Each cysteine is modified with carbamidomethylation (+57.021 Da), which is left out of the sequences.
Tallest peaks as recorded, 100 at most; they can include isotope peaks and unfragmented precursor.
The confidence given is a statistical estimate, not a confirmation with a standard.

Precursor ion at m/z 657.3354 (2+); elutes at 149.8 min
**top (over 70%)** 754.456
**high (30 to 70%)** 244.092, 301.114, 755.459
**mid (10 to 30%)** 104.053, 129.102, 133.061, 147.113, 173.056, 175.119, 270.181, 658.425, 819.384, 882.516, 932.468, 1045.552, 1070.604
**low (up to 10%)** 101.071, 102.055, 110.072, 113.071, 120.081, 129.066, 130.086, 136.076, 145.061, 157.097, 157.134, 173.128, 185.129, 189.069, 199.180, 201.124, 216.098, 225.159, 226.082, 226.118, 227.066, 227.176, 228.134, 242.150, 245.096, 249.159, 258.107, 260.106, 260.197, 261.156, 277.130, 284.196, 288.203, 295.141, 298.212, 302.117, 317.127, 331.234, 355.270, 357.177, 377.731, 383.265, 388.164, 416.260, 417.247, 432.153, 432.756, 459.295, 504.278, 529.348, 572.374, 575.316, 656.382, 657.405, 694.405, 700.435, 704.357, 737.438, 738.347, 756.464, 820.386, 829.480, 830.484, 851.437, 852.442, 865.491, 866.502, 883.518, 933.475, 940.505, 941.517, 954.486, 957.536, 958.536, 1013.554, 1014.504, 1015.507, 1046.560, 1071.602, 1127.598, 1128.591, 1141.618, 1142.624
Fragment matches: imm(Q) at 101.071 | imm(E) at 102.055 | imm(M) at 104.053 | internal AG at 129.066 | a1 at 145.061 | b1 at 173.056 | y1 at 175.119 | internal GM at 189.069 | a2 at 216.098 | b2-18 at 226.082 | internal QP at 226.118 | internal QL at 242.150 | b2 at 244.092 | b2 M+1 at 245.096 | internal MQ at 260.106 | y2 at 288.203 | b3 at 301.114 | b3 M+1 at 302.117 | internal GMQ at 317.127 | y6^2 at 377.731 | internal AGMQ at 388.164 | y3 at 416.260 | b4 at 432.153 | y4 at 529.348 | y6-17 at 737.438 | y6 at 754.456 | y6 M+1 at 755.459 | y6 M+2 at 756.464 | y7-17 at 865.491 | y7-17 M+1 at 866.502 | y7 at 882.516 | y7 M+1 at 883.518 | y8 at 1013.554 | y10 at 1141.618 | y10 M+1 at 1142.624
Proposed sequence: (carb)-EAGMQPQLQIR
Conf.: 99%
Molecular formula: C54H92N18O18S | Mass error: +0.4 ppm | Matched intensity: 50% | Protein: Hypoxia up-regulated protein 1 (HYOU1, Q9Y4L1) | Residues: 252-262 | Taxon: Homo sapiens | Stretches of unproven order: P6-Q7

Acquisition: Organism(s): Homo sapiens. Conditions of this sample: material: cell line; strain: SNU119. The protease here was trypsin. Dissociation method: HCD.